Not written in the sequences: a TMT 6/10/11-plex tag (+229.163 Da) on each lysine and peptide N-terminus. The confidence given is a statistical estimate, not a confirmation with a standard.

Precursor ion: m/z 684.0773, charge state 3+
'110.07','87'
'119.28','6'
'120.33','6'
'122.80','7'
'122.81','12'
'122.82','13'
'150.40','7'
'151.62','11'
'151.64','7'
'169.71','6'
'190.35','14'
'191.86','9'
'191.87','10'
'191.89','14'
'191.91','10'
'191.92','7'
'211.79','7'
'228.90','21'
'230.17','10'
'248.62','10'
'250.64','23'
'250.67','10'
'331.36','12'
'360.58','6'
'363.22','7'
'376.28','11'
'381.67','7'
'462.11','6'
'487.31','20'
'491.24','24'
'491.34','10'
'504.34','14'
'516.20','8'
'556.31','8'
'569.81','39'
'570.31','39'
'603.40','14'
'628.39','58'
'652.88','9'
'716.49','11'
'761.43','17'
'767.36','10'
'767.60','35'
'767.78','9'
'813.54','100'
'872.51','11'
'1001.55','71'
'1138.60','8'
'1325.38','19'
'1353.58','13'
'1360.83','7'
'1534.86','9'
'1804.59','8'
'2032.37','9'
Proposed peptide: GVEIPFEHVPIVQK [high]
Mods: only the fixed ones
Calculated mass: 2049.2028 Da
Explained intensity: 52%
Organism: Lacticaseibacillus rhamnosus
Annotated peaks: 376.28 = y1 | 504.34 = y2 | 603.40 = y3 | 716.49 = y4 | 813.54 = y5 | 628.39 = b4 | 872.51 = b6 | 1001.55 = b7 | 569.81 = b8(2+) | 487.31 = a3 | 110.07 = imm. H | 230.17 = intact tag | 570.31 = b8(2+)+i

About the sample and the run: Source species: Lacticaseibacillus rhamnosus. Recorded for this sample: strain: BS-Pro-8 (KCTC 15876BP); material: bacterial vesicles (extracellular vesicles and cell-derived vesicles, pooled); method: TMT 6-plex, nano-LC C18, Orbitrap Exploris 480; tmt channels: extracellular vesicles and cell-derived vesicles. Protease for the digest: trypsin. Note that fragmentation was by HCD.